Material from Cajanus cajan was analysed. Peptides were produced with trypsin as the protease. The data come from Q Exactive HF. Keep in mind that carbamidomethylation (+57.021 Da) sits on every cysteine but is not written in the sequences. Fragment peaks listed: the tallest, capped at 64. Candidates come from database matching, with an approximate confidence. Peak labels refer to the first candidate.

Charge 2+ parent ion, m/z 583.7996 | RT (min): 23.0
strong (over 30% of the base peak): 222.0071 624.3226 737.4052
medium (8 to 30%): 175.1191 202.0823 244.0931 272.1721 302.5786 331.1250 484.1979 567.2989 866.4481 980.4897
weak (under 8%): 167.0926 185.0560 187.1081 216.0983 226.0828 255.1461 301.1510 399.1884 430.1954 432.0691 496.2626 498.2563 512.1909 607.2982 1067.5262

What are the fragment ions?
175.12 → y1
272.17 → y2
496.26 → y4
567.30 → y5
624.32 → y6
737.41 → y7
866.45 → y8
980.49 → y9
1067.53 → y10
187.11 → b2
301.15 → b3
430.20 → b4
255.15 → y2-NH3
607.30 → y6-NH3
202.08 → SN internal
216.10 → GAS internal
226.08 → NE-H2O internal
244.09 → NE internal
331.13 → SNE internal

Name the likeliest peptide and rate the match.
VSNELGASHPR, probability 0.99

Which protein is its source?
Protein DETOXIFICATION (KK1_005940, A0A151U1Z5), residues 333 to 343 (not unique: other genes encoding it, 1).

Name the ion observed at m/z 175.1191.
Assignment for m/z 175.1191: y1, i.e. the last residue (R), charge 1+.